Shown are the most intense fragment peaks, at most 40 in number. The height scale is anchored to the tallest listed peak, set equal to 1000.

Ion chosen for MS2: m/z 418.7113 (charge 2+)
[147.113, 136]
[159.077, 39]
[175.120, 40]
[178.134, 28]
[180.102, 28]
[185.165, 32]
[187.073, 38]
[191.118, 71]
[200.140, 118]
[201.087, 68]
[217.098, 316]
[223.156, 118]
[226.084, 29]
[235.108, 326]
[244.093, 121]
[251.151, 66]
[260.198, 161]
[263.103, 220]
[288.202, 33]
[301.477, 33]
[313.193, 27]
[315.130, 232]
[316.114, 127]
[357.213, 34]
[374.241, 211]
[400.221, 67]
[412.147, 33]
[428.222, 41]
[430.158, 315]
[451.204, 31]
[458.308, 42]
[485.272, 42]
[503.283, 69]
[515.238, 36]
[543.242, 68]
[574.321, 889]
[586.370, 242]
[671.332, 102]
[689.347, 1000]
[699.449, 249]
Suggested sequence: FDAENIK
Estimated confidence: high, 99%
Theoretical neutral mass: 835.4076 Da
Precursor error: +0.6 ppm
Bonds covered: 6 of 6
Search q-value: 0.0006
Source protein: Spectrin alpha chain, non-erythrocytic 1 (SPTAN1, Q13813)
Residues: 750-756
Assignments: y6 at 689.347, y5 at 574.321, a2 at 235.108, int. DAEN at 430.158, int. AEN at 315.130, b2 at 263.103, y3 at 374.241, y2 at 260.198, y1 at 147.113, int. DAE at 316.114, int. EN at 244.093, y6-H2O at 671.332, y4 at 503.283, int. AE at 201.087, y4-H2O at 485.272, int. DA-CO at 159.077, int. DA at 187.073, y3-NH3 at 357.213, int. EN-H2O at 226.084

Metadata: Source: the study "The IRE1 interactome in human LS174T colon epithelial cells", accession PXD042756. The sample was obtained from Homo sapiens. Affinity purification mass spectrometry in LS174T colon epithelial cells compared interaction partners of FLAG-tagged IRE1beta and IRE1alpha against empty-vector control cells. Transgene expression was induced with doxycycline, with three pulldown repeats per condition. Conditions of this sample: strain: LS174T; material: colon epithelial cell line. Digest: trypsin. Tandem mass spectra were obtained on Q Exactive. Where isotope peaks gave a fragment's charge, it was converted to its singly charged m/z.